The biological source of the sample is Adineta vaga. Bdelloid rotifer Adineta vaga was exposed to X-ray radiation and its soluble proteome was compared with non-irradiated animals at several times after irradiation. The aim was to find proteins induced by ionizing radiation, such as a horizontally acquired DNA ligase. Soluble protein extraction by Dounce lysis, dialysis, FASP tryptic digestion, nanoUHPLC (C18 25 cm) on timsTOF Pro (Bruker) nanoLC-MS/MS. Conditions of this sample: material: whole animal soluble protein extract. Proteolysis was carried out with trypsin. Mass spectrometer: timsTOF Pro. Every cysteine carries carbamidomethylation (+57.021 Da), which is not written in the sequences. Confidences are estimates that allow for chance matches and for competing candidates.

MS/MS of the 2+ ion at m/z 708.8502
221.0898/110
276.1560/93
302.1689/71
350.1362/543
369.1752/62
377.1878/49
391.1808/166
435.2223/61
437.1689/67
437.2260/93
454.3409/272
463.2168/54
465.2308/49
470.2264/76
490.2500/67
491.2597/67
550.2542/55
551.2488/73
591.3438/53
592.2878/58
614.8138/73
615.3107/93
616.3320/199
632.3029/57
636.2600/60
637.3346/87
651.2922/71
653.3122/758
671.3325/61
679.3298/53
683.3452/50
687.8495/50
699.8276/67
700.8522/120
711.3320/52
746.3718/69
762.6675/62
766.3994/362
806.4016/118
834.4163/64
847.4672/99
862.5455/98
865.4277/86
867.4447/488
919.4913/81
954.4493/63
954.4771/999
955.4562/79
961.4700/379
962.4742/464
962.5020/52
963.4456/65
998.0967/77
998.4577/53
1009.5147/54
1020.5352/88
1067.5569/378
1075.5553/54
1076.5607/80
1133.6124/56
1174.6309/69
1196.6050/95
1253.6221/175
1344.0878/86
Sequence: YGEISTIYVDEK (confident)
Mods: none
Theoretical neutral mass: 1415.6820 Da
Precursor error: +2.7 ppm
Matched intensity: 53%
Backbone bonds with an ion: 10 of 11
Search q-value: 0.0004
Observed mass: 1415.686 Da
Order taken from the database: E11-K12
Peak annotations: 221.09 -> b2, 276.16 -> y2, 302.17 -> int. IST, 350.14 -> b3, 391.18 -> y3, 435.22 -> a4, 463.22 -> b4, 465.23 -> int. STIY, 490.25 -> y4, 550.25 -> b5, 651.29 -> b6, 653.31 -> y5, 746.37 -> b7-H2O, 766.40 -> y6, 867.44 -> y7, 954.48 -> y8, 1067.56 -> y9, 1196.61 -> y10, 1253.62 -> y11